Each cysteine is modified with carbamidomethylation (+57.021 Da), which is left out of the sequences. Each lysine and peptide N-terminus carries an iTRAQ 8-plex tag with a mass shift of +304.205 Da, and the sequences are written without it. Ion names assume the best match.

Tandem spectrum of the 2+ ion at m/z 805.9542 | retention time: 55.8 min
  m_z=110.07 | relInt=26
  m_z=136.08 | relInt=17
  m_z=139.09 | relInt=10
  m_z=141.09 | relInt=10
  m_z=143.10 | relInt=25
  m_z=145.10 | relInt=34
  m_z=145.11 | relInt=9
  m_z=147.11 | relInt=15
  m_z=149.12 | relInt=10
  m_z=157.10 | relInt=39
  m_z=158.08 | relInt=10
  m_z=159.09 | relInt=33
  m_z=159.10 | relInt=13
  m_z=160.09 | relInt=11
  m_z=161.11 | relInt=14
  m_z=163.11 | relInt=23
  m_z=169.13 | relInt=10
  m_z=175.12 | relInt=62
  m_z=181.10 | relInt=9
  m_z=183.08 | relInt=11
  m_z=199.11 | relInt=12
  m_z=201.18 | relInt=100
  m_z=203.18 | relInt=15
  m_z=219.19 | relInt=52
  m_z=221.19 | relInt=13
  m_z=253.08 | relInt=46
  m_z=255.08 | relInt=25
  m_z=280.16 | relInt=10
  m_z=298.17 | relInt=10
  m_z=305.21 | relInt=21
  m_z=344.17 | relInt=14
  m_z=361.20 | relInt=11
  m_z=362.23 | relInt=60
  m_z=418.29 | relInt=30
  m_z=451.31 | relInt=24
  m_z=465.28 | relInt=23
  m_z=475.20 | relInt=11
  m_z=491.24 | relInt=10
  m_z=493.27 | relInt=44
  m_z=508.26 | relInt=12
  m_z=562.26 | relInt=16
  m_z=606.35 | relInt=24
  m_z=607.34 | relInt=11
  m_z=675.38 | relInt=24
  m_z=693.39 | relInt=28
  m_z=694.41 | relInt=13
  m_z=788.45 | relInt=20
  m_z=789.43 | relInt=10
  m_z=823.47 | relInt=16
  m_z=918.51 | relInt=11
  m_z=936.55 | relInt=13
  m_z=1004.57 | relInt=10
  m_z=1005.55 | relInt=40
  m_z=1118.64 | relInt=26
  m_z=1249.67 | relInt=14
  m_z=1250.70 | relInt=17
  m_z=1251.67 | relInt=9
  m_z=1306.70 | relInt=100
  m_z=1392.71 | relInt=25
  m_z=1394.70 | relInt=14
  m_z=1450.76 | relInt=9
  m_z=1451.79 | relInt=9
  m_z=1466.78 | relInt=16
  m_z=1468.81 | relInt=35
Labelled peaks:
- y1, 175.12
- y2, 361.20
- y3, 508.26
- y7, 918.51
- y8, 1005.55
- y9, 1118.64
- y10, 1249.67
- b1, 362.23
- b2, 493.27
- b3, 606.35
- b4, 693.39
- b7, 1004.57
- b9, 1250.70
- y2-NH3, 344.17
- y3-NH3, 491.24
- b4-H2O, 675.38
- b5-H2O, 788.45
- a2, 465.28
- int. SLP-H2O, 280.16
- int. SLP, 298.17
- Imm-W, 159.09
Putative peptide: GMLSLPTVFWR
P(correct): 99%
Modifications: only the fixed ones | Intensity explained: 35% | Neutral mass: 1609.894 Da

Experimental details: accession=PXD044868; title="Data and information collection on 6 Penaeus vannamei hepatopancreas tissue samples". The biological material was derived from Penaeus vannamei. Sample conditions: material: hepatopancreas; treatment: white spot syndrome virus infection; time: 12 h post infection. Protease: trypsin. Analysis was carried out on Q Exactive HF.